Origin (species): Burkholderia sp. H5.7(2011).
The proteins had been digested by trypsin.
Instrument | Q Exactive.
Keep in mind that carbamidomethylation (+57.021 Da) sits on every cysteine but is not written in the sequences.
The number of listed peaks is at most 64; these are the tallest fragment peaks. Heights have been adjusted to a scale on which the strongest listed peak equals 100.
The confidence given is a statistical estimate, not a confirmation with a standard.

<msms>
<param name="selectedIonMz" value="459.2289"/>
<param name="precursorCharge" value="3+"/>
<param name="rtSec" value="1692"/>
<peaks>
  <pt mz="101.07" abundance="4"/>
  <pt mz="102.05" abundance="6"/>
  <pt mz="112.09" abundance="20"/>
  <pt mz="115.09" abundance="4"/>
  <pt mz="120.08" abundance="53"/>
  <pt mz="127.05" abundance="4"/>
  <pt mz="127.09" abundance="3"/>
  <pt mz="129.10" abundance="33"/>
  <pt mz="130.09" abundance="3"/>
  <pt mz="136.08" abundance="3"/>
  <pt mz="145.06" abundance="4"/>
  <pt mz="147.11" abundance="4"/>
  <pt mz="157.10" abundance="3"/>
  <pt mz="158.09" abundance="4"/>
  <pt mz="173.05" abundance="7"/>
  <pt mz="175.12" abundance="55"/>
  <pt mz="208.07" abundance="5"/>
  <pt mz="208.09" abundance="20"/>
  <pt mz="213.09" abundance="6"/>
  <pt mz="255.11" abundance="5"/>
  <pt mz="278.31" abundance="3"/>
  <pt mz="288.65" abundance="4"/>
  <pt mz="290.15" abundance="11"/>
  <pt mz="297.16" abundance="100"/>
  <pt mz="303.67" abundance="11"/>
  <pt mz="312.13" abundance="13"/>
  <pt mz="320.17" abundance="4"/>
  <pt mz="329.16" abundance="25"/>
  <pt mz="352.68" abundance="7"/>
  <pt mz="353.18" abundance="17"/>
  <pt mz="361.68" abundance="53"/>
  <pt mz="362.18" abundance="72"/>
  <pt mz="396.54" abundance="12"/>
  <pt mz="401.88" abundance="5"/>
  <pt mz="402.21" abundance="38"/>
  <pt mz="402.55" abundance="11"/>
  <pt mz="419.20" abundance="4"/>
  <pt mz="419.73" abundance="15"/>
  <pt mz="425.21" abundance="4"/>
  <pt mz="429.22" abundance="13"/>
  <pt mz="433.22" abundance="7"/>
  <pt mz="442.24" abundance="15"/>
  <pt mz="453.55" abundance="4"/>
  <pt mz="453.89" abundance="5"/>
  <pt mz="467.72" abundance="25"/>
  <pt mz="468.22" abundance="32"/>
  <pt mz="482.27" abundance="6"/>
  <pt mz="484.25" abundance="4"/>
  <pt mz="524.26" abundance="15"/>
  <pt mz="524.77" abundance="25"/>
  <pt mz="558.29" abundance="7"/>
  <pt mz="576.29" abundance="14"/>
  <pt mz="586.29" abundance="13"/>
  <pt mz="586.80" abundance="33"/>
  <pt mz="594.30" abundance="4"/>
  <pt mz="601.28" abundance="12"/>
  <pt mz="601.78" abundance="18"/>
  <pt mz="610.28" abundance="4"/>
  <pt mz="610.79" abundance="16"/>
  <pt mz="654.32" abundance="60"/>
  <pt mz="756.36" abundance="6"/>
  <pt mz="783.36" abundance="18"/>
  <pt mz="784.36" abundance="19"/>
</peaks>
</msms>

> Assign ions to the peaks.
{"102.05": "Imm-E", "112.09": "Imm-R-NH3", "120.08": "Imm-F", "145.06": "a2", "158.09": "y1-NH3", "173.05": "b2", "175.12": "y1", "213.09": "internal-PD", "288.65": "y4-NH3++", "290.15": "y2", "297.16": "y4++", "312.13": "b3-NH3", "329.16": "b3", "352.68": "y5-H2O++", "361.68": "y5++", "401.88": "y9+++", "419.20": "y6++", "425.21": "b4-NH3", "429.22": "y3-NH3", "433.22": "internal-EFR", "442.24": "b4", "453.55": "precursor-NH3+++", "453.89": "precursor-NH3+++ M+1", "467.72": "y7++", "482.27": "internal-DRLP", "524.26": "y8++", "576.29": "y4-NH3", "601.28": "b10++", "654.32": "b6", "783.36": "b7"}

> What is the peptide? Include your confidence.
GDRLPDEFRDR
Probability: 99%